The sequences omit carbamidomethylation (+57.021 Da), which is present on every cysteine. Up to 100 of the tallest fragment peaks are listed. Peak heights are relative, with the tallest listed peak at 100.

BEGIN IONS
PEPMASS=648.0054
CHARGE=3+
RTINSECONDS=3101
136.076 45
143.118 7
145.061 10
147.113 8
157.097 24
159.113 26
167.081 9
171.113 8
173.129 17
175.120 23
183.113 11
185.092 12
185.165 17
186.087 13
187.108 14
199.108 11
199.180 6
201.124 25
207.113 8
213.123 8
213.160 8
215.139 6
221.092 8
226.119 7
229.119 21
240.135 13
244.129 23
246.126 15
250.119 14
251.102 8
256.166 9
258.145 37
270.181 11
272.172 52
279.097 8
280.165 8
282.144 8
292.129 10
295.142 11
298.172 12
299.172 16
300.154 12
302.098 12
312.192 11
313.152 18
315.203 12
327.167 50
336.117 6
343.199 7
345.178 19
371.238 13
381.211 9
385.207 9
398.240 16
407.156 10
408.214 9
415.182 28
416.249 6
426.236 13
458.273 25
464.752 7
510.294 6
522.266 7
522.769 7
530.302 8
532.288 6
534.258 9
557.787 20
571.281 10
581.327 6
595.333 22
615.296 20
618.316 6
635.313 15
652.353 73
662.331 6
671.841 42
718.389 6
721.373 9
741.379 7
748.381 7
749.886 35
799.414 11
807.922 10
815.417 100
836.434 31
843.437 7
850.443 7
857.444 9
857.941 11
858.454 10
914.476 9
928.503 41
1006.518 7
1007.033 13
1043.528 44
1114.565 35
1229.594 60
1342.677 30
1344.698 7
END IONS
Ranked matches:
* SGLSVGVLDADIYGHSVPR, 99%
Elemental formula: C85H136N24O28 | Precursor error: -0.6 ppm | Backbone bonds with an ion: 17 of 18 | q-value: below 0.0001 | From protein: Iron-sulfur cluster carrier protein (FRAAL6085, Q0RCW5) | Protein's organism: Frankia alni | Neutral mass: 1940.994 Da
Assigned peaks: 136.08 (imm Y) | 143.12 (int(GL-CO)) | 145.06 (b2) | 157.10 (int(VG)) | 159.11 (int(SV-CO)) | 171.11 (int(GL)) | 173.13 (int(LS-CO)) | 175.12 (y1) | 183.11 (int(LS-H2O)) | 185.17 (int(VL-CO)) | 187.11 (int(SV)) | 201.12 (int(LS)) | 213.16 (int(VL)) | 221.09 (int(YG)) | 226.12 (int(SVG-H2O)) | 229.12 (int(LD)) | 240.14 (b3-H2O) | 244.13 (int(SVG)) | 256.17 (int(VGV)) | 258.15 (b3) | 270.18 (int(GVL)) | 272.17 (y2) | 298.17 (y5^2) | 300.15 (int(LDA)) | 302.10 (int(DAD)) | 327.17 (b4-H2O) | 343.20 (int(SVGV)) | 345.18 (b4) | 371.24 (y3) | 385.21 (int(GVLD)) | 408.21 (y7^2) | 415.18 (int(LDAD)) | 426.24 (b5-H2O) | 458.27 (y4) | 464.75 (y8^2) | 522.27 (y9^2) | 522.77 (y9^2+i) | 557.79 (y10^2) | 595.33 (y5) | 615.30 (y11^2) | 652.35 (y6) | 671.84 (y12^2) | 721.37 (y13^2) | 741.38 (y14-NH3^2) | 749.89 (y14^2) | 799.41 (y15^2) | 815.42 (y7) | 928.50 (y8) | 1043.53 (y9) | 1114.57 (y10) | 1229.59 (y11) | 1342.68 (y12)

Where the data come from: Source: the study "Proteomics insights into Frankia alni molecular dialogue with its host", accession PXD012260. The sample was taken from Frankia alni ACN14a. Conditions of this sample: strain: ACN14a. Digestion: trypsin. Measured on Q Exactive.